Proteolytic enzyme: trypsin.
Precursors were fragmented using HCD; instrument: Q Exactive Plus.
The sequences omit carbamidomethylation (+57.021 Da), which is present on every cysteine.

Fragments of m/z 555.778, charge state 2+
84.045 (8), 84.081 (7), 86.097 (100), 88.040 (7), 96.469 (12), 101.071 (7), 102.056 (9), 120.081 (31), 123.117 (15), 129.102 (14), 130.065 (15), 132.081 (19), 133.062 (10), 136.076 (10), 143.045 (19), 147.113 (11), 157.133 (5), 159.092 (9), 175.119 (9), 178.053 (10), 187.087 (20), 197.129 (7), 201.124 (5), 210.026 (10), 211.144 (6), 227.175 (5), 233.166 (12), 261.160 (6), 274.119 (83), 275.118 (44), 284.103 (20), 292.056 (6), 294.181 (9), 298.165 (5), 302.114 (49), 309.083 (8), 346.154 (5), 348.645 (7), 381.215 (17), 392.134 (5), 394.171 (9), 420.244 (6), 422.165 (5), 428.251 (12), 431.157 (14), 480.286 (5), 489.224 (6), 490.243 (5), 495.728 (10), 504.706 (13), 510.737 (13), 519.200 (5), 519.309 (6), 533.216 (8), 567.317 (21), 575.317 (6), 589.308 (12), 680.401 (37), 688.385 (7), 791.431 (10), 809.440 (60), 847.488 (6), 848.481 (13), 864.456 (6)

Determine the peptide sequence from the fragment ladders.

The precursor sits at m/z 555.778 with charge 2+, so the neutral mass is 1109.541 Da.

Starting from water plus a proton (19.018), the y series reads from the C-terminus:
y1 147.113: +128.095 = K
y2 294.181: +147.068 = F
y3 381.215: +87.034 = S
y4 480.286: +99.071 = V
y5 567.317: +87.031 = S
y6 680.401: +113.084 = L/I
y7 809.440: +129.039 = E
From: last y ion; to: whole peptide (MH+); difference: 301.11 = a gap (could be D + W, in either order)

b series from the N-terminal end, starting value H+ (1.007):
b2 302.114: +301.107 = a gap (could be D + W, in either order)
b3 431.157: +129.043 = E

Partial sequence: [301.107]ELSVSFK. Read L as L or I.

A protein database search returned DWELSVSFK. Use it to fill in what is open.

DW accounts for the 301.107 gap (calc. 301.106).
Its calculated mass is 1109.539 Da, and the precursor gives 1109.541.

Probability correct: 99%
Matched peaks: 147.113: y1, 294.181: y2, 381.215: y3, 480.286: y4, 567.317: y5, 680.401: y6, 809.440: y7, 302.114: b2, 431.157: b3, 129.102: y1-H2O, 791.431: y7-H2O, 284.103: b2-H2O, 88.040: a1, 274.119: a2, 201.124: LS internal, 84.045: E-H2O immonium, 84.081: K-NH3 immonium, 86.097: L/I immonium, 102.056: E immonium, 120.081: F immonium, 159.092: W immonium